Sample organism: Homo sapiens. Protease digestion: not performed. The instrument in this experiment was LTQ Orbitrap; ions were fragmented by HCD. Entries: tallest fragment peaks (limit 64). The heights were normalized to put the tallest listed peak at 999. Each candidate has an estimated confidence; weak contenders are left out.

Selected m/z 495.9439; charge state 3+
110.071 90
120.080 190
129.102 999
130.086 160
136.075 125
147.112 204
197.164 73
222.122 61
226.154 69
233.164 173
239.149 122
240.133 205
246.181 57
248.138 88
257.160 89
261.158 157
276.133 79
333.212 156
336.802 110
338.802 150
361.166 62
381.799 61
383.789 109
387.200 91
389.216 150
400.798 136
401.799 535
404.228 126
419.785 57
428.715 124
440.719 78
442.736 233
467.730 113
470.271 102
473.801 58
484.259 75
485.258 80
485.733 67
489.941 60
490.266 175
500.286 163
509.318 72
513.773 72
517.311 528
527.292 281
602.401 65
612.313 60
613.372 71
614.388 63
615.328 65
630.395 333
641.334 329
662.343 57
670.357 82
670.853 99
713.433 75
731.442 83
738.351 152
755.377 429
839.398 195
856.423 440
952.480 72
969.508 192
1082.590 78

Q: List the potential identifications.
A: KQFLLTNNGHSVK
Posterior probability: 0.99

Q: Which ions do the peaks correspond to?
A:
- 110.071: imm. H
- 120.080: b2-H2O++
- 129.102: y1-H2O
- 130.086: y1-NH3
- 147.112: y1
- 233.164: internal-FL-CO
- 239.149: b2-H2O
- 240.133: b2-NH3
- 246.181: y2
- 248.138: internal-QF-CO
- 257.160: b2
- 261.158: internal-FL
- 276.133: internal-QF
- 333.212: y3
- 387.200: b3-NH3
- 389.216: internal-QFL
- 404.228: b3
- 428.715: y8++
- 470.271: y4
- 485.258: y9++
- 489.941: p-H2O+++
- 490.266: p-NH3+++
- 500.286: b4-NH3
- 517.311: b4
- 527.292: y5
- 602.401: a5
- 612.313: b11-NH3++
- 613.372: b5-NH3
- 615.328: y11++
- 630.395: b5
- 641.334: y6
- 670.357: b12++
- 670.853: y12-NH3++
- 713.433: b6-H2O
- 731.442: b6
- 738.351: y7-NH3
- 755.377: y7
- 839.398: y8-NH3
- 856.423: y8
- 952.480: y9-NH3
- 969.508: y9
- 1082.590: y10

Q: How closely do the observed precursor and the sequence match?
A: The theoretical value, m/z 495.9439, yields a relative error of -0.1 ppm.

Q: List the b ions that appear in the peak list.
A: b2, b3, b4, b5, b6 and b12.

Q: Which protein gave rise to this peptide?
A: Carbonic anhydrase 12 (CA12, O43570), residues 85 to 97.